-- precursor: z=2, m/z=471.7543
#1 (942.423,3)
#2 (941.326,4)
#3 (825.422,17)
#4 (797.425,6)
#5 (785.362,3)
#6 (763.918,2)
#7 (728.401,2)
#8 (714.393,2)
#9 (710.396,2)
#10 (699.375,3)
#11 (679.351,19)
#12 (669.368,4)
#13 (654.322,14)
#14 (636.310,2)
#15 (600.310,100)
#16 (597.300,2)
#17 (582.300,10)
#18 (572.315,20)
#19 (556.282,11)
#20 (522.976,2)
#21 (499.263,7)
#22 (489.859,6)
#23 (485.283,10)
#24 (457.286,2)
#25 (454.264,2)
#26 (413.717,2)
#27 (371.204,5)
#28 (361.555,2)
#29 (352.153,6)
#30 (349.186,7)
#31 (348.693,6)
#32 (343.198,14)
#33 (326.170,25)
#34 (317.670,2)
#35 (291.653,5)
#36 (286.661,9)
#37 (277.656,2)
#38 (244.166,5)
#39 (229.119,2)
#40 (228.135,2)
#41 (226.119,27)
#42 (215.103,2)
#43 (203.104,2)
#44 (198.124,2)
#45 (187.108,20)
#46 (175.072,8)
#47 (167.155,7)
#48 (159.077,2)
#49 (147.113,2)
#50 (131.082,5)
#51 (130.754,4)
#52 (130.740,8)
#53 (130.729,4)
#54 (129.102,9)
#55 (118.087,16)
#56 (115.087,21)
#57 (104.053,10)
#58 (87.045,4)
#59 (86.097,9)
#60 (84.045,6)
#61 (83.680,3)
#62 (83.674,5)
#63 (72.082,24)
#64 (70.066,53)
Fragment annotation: 600.310 b5, 70.066 imm P, 226.119 internal-PQ, 326.170 y3-NH3, 72.082 imm V, 572.315 a5, 187.108 a2, 679.351 b6-H2O, 825.422 b7, 118.087 y1, 343.198 y3, 485.283 internal-VRQT, 582.300 b5-H2O, 499.263 b4, 349.186 b6^2, 797.425 a7, 84.045 imm Q-NH3, 291.653 b5-H2O^2, 371.204 b3, 710.396 y6-H2O, 215.103 b2, 228.135 y2-H2O, 198.124 internal-PQ-CO, 229.119 y2-NH3, 728.401 y6
Peptide: DVRQTPQV, probability 0.99
Theoretical neutral mass: 941.4930 Da
Precursor mass error: +1.1 ppm
Bonds covered: 6 of 7
Source protein: Wee1-like protein kinase (WEE1, P30291)
Location: 226-233
Protein's organism: Homo sapiens
Order not fixed by the main ion series: D1-V2

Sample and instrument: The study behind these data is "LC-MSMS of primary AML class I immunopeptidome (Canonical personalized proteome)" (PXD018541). Species of origin: Homo sapiens. Sample details: material: leukemic blasts; clinical group: acute myeloid leukemia; extract: MHC class I peptides. No protease was added before measurement. Mass spectrometer used: Q Exactive HF.